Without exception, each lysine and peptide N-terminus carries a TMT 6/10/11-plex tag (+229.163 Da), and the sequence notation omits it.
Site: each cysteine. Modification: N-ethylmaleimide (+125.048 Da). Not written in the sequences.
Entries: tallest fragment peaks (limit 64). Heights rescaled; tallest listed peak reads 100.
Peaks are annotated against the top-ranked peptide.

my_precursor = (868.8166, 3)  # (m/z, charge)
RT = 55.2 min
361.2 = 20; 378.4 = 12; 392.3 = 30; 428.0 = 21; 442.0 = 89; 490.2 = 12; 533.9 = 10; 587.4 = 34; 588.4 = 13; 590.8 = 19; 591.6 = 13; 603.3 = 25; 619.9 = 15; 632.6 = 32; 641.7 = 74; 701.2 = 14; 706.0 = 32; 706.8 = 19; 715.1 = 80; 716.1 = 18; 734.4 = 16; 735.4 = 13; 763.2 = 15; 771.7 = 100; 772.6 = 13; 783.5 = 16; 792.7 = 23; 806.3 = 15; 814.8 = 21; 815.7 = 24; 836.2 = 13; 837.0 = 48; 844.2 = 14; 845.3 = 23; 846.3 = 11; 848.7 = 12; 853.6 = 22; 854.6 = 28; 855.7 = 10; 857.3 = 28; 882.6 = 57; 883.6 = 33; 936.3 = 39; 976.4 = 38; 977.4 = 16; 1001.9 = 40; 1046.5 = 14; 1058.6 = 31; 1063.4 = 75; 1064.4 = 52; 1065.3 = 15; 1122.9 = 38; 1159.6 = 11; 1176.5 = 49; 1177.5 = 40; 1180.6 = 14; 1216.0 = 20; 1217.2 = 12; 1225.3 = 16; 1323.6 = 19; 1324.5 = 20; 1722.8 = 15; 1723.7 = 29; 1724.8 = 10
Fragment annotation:
y3: 361.2
b3(2+): 392.3
b4(2+): 442.0
y4: 490.2
b6(2+): 533.9
b1: 587.4
b1 iso1: 588.4
b7(2+): 590.8
y5: 603.3
b8(2+): 641.7
b9-H2O(2+): 706.0
b9(2+): 715.1
y6: 734.4
b10(2+): 771.7
b3: 783.5
b11(2+): 814.8
y7-NH3: 845.3
y7-NH3 iso1: 846.3
a4: 854.6
b4: 882.6
b4 iso1: 883.6
b13(2+): 936.3
y8: 976.4
y8 iso1: 977.4
b14(2+): 1001.9
b15(2+): 1058.6
y9: 1063.4
y9 iso1: 1064.4
b16(2+): 1122.9
y10: 1176.5
y10 iso1: 1177.5
b7: 1180.6
b18(2+): 1216.0
y11: 1323.6
y15: 1722.8
Sequence: KPVVPSNTFLSNQMLEGER, probability 0.99
Formula: C109[13C]8H192N28[15N]2O34S
Monoisotopic mass: 2603.4147 Da
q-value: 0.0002
Taxon: Mus musculus

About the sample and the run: Organism(s): Mus musculus. Tissue homogenized with TCEP and iodoacetamide or NEM alkylation, LysC/trypsin digestion, C18 SPE; nanoLC C18 180 min gradient, data-dependent MS/MS on Orbitrap (Fusion/Velos), some experiments with TMT SPS-MS3 quantitation. Digestion enzyme: trypsin. Acquired on LTQ Orbitrap Velos with CID. Fragment tolerance: 0.5 m/z.